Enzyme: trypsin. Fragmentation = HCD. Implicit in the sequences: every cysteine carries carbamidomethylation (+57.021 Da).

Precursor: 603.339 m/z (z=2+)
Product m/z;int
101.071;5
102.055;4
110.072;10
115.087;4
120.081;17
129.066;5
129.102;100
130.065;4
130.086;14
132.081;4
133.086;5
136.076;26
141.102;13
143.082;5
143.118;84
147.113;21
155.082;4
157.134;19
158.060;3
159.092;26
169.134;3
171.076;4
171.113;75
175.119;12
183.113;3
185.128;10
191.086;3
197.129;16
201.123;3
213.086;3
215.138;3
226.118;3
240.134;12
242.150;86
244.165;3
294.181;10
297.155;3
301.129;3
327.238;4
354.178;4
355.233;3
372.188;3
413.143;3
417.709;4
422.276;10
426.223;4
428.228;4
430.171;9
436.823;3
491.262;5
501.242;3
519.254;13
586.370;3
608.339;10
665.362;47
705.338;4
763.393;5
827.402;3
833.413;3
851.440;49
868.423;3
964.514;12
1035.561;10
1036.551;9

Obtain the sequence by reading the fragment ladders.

In neutral form, the 2+ precursor at m/z 603.339 has a mass of 1204.663 Da.

y series from the C-terminal end, starting value H2O + H+ (19.018):
y1 147.113: +128.095 = K
y2 294.181: +147.068 = F
y3 422.276: +128.095 = K
y(n) 608.339: +186.063 = a gap that could be W, or A + D, or E + G
y(n) 665.362: +57.023 = G
y(n) 851.440: +186.078 = W
y(n) 964.514: +113.074 = L/I
y(n) 1035.561: +71.047 = A
Interval from the last y ion to the full peptide (MH+): 170.11 = a gap that could be A + V, or G + L/I

b series from the N-terminal end, starting value H+ (1.007):
b2 171.113: +170.106 = a gap that could be A + V, or G + L/I
b3 242.150: +71.037 = A
b4 355.233: +113.083 = L/I

These singly charged ions give only part of the sequence: [gap 170.106]ALWG[gap 186.063]KFK. Any L could be I.

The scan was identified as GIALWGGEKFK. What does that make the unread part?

170.106 = GI (calculated 170.106)
186.063 = GE (calculated 186.064)
The whole peptide comes to 1204.660 Da, against 1204.663 measured.

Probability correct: 99%
Ions assigned:
| m/z | ion |
|---|---|
| 147.11 | y1 |
| 294.18 | y2 |
| 422.28 | y3 |
| 608.34 | y5 |
| 665.36 | y6 |
| 851.44 | y7 |
| 426.22 | y7 2+ |
| 964.51 | y8 |
| 1035.56 | y9 |
| 171.11 | b2 |
| 242.15 | b3 |
| 355.23 | b4 |
| 129.10 | y1-H2O |
| 130.09 | y1-NH3 |
| 417.71 | y7-NH3 2+ |
| 143.12 | a2 |
| 327.24 | a4 |
| 157.13 | int. IA-CO |
| 185.13 | int. IA |
| 301.13 | int. WGG |
| 372.19 | int. GGEK |
| 428.23 | int. ALWG |
| 430.17 | int. WGGE |
| 102.06 | imm(E) |
| 120.08 | imm(F) |
| 159.09 | imm(W) |